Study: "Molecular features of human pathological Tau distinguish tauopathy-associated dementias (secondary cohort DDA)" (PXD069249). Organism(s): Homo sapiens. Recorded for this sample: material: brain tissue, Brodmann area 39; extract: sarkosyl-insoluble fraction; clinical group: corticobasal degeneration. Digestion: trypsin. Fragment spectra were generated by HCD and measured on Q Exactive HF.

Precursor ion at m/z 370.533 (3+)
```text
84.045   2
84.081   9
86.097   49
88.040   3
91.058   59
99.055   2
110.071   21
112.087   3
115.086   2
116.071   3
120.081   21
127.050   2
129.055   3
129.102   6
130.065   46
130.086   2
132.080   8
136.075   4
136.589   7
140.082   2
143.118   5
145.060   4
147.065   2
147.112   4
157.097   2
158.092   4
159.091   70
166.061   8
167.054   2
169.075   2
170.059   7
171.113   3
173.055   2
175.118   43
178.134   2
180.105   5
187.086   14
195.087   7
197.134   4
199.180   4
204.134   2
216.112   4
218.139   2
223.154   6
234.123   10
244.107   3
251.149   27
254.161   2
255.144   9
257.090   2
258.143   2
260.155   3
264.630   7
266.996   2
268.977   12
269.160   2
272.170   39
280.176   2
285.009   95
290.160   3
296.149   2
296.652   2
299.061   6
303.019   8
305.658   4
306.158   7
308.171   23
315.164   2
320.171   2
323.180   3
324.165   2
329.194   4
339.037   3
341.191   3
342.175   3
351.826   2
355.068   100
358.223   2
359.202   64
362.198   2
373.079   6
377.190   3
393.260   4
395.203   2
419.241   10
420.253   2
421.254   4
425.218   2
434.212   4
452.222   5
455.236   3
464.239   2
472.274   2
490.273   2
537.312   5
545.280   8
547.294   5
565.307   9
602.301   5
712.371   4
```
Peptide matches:
#1 LHGISGWSPR [near certain, 99%]
Matched intensity: 46%; Bonds covered: 8 of 9; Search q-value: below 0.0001; Taxon: Homo sapiens; Stretches of unproven order: L1-H2
Interpreted peaks:
| m/z | ion |
|---|---|
| 86.097 | imm(L/I) |
| 110.071 | imm(H) |
| 112.087 | imm(R-NH3) |
| 127.050 | int(SG-H2O) |
| 136.589 | y_2++ |
| 143.118 | int(GI-CO) |
| 145.060 | int(SG) |
| 158.092 | y_1-NH3 |
| 159.091 | imm(W) |
| 171.113 | int(GI) |
| 175.118 | y_1 |
| 180.105 | y_3++ |
| 195.087 | int(HG) |
| 216.112 | int(GW-CO) |
| 223.154 | a_2 |
| 244.107 | int(GW) |
| 251.149 | b_2 |
| 254.161 | y_2-H2O |
| 255.144 | y_2-NH3 |
| 258.143 | int(GIS) |
| 264.630 | y_4-NH3++ |
| 272.170 | y_2 |
| 280.176 | a_3 |
| 290.160 | b_3-H2O |
| 308.171 | b_3 |
| 315.164 | int(GISG) |
| 341.191 | y_3-H2O |
| 342.175 | y_3-NH3 |
| 359.202 | y_3 |
| 393.260 | a_4 |
| 395.203 | int(HGIS) |
| 421.254 | b_4 |
| 490.273 | b_5-H2O |
| 537.312 | a_6 |
| 545.280 | y_4 |
| 547.294 | b_6-H2O |
| 565.307 | b_6 |
| 602.301 | y_5 |